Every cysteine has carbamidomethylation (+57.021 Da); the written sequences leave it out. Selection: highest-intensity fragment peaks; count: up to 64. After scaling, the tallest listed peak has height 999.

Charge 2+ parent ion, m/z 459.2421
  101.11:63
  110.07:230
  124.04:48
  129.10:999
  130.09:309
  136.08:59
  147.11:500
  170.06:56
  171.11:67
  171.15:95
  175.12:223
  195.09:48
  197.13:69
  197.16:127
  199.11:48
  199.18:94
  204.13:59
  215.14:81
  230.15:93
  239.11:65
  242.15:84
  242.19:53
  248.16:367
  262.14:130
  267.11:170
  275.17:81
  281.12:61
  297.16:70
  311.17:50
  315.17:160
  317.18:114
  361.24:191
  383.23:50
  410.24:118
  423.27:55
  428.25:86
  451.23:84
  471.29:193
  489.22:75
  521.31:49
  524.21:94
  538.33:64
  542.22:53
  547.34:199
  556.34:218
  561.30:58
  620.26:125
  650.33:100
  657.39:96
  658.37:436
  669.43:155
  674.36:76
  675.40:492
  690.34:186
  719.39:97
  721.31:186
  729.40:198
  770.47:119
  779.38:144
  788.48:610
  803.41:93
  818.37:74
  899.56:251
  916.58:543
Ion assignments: 147.11 -> y1, 204.13 -> y2, 275.17 -> y3, 471.29 -> y5, 129.10 -> y1-H2O, 130.09 -> y1-NH3, 101.11 -> Imm-K
Best candidate: GM(ox)EIPVAGK
Confidence: strong
Modified residues: oxidation on M2 | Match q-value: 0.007 | Precursor neutral mass: 916.470 Da
Probable co-eluting peptide: KLQSVLTK (2+), giving 242.19 -> b2, 248.16 -> y2, 361.24 -> y3, 547.34 -> y5, 556.34 -> b5, 669.43 -> b6, 675.40 -> y6, 770.47 -> b7, 788.48 -> y7

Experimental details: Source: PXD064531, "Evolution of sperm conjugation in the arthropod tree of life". Recorded for this sample: organism: Cuerna striata; material: spermatostyles (pooled from several males); extract: SDS-PAGE gel slice, in-gel tryptic digest; fraction: gel slice 2. Enzymatic digestion was performed using trypsin. MS instrument: Orbitrap Fusion Lumos.